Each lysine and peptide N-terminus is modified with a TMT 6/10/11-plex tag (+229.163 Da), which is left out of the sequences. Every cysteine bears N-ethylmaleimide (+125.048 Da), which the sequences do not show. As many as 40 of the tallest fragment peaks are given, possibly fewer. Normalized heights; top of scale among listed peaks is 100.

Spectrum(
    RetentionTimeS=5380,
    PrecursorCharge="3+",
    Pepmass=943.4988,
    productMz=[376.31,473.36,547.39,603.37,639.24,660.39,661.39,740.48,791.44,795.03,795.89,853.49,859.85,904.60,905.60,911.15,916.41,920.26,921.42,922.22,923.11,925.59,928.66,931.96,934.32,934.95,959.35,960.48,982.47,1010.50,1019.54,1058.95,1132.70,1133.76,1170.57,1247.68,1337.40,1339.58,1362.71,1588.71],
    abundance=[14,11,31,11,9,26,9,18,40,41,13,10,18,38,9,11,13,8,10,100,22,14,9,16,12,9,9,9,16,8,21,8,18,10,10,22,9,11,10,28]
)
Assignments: y1 = 376.31; y3 = 603.37; y4 = 740.48; y5 = 853.49; y15^2 = 1019.54; b5 = 791.44; b6 = 920.26; b9 = 1362.71; b11^2 = 795.03; b12^2 = 859.85; b18^2 = 1170.57
Possible peptides:
1. VEDM(+15.99)AELTCLNEASVLHNLK, 90%
Modifications: oxidation on M4; Share of listed intensity explained: 28%; Precursor neutral mass: 2827.475 Da; Order taken from the database: V1-A5, L7-C9, L10-N11, A13-V15

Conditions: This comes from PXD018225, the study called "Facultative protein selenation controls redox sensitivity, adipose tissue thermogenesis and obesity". Sample species: Mus musculus. Digest: trypsin. Tandem mass spectra were obtained on LTQ Orbitrap Velos by means of CID fragmentation. Expect fragment mass errors of up to 0.5 m/z.